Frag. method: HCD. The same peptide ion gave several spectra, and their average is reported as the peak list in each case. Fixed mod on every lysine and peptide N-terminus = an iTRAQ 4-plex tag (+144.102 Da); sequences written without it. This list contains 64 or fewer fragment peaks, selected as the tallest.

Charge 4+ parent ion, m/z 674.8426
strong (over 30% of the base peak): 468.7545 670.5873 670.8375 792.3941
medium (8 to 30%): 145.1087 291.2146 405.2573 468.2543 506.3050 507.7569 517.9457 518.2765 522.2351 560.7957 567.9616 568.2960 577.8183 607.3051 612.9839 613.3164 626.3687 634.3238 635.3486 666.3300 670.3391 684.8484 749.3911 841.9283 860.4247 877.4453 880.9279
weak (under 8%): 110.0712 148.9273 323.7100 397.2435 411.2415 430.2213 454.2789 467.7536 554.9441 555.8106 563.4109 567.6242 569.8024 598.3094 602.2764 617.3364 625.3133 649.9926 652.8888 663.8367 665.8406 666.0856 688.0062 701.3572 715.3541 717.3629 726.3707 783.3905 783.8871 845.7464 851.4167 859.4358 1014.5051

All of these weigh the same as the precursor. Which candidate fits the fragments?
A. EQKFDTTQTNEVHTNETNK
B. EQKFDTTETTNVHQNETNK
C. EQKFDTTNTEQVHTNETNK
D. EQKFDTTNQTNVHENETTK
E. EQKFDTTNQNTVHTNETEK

B, that is, EQKFDTTETTNVHQNETNK. Per candidate, the matched b and y ions number 11 for A, 20 for B, 11 for C, 5 for D and 5 for E.

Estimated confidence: 99%
Annotation: 110.0712 (imm(H)) | 145.1087 (cleaved tag) | 291.2146 (y1) | 405.2573 (y2) | 411.2415 (b4^2) | 430.2213 (y6-H2O^2) | 468.7545 (b5^2) | 506.3050 (y3) | 507.7569 (y7^2) | 560.7957 (b7-H2O^2) | 569.8024 (b7^2) | 607.3051 (b13^3) | 617.3364 (y4-H2O) | 625.3133 (b8-H2O^2) | 634.3238 (b8^2) | 635.3486 (y4) | 649.9926 (b14^3) | 670.3391 (precursor-H2O^4) | 670.5873 (precursor-NH3^4) | 670.8375 (precursor-NH3^4 isotope) | 684.8484 (b9^2) | 688.0062 (b15^3) | 715.3541 (y11^2) | 726.3707 (b10-H2O^2) | 749.3911 (y5) | 783.3905 (b11-H2O^2) | 783.8871 (b11-H2O^2 isotope) | 792.3941 (b11^2) | 841.9283 (b12^2) | 859.4358 (y6-H2O) | 860.4247 (y6-NH3) | 877.4453 (y6) | 880.9279 (y14^2) | 1014.5051 (y7)